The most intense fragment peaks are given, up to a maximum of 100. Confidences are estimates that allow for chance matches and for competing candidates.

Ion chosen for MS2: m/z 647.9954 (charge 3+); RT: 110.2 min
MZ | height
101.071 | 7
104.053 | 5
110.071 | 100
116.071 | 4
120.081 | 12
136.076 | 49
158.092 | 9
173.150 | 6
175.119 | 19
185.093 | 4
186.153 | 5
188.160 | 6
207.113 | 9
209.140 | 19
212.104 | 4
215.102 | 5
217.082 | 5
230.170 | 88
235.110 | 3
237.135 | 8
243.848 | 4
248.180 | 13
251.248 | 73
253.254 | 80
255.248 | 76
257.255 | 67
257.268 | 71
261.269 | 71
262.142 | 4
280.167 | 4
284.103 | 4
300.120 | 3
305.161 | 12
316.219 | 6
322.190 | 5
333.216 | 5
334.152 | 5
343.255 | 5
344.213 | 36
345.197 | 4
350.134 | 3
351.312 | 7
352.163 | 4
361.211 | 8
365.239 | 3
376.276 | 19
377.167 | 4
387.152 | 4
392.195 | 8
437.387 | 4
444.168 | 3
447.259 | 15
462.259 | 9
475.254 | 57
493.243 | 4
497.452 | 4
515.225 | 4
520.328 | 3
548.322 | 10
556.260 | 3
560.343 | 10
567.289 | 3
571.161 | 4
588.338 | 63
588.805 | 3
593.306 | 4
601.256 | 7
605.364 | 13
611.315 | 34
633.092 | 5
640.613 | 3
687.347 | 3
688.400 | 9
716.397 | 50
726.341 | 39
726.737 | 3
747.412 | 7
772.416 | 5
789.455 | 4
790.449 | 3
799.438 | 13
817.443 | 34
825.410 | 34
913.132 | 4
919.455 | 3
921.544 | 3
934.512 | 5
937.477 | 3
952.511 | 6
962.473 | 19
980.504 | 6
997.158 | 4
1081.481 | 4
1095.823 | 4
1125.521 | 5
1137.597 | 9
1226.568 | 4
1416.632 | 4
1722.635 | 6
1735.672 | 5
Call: [+229.1629]-NMLQTYHVDTTSFR
Reliability: confident, 99%
Theoretical neutral mass: 1940.9617 Da | Precursor mass error: +1.4 ppm | Intensity explained: 53% | Bond coverage: 11 of 13 | Source protein: Apolipoprotein D (MGAL_10B070863, A0A8B6E124) | Order taken from the database: T10-S12
Peak labels:
- Imm-Q, 101.071
- Imm-M, 104.053
- Imm-H, 110.071
- Imm-F, 120.081
- Imm-Y, 136.076
- y1-NH3, 158.092
- y1, 175.119
- SF-CO internal, 207.113
- HV-CO internal, 209.140
- VD internal, 215.102
- DT internal, 217.082
- whole tag, 230.170
- SF internal, 235.110
- HV internal, 237.135
- y2-NH3, 305.161
- a1, 316.219
- y2, 322.190
- b1, 344.213
- HVD internal, 352.163
- y3-NH3, 392.195
- a2, 447.259
- b2, 475.254
- y4-NH3, 493.243
- YHVD internal, 515.225
- a3, 560.343
- b3, 588.338
- y5-H2O, 593.306
- y5, 611.315
- a4, 688.400
- b4, 716.397
- y6, 726.341
- b5-H2O, 799.438
- b5, 817.443
- y7, 825.410
- a6, 952.511
- y8, 962.473
- b6, 980.504

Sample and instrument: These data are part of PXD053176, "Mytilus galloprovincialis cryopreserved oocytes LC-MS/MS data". organism=Mytilus galloprovincialis. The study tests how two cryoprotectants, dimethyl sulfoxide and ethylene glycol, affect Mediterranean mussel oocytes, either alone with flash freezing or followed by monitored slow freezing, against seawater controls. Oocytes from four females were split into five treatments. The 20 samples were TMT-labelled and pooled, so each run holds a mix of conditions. The proteins underwent trypsin digestion. The spectra were recorded on LTQ Orbitrap Elite.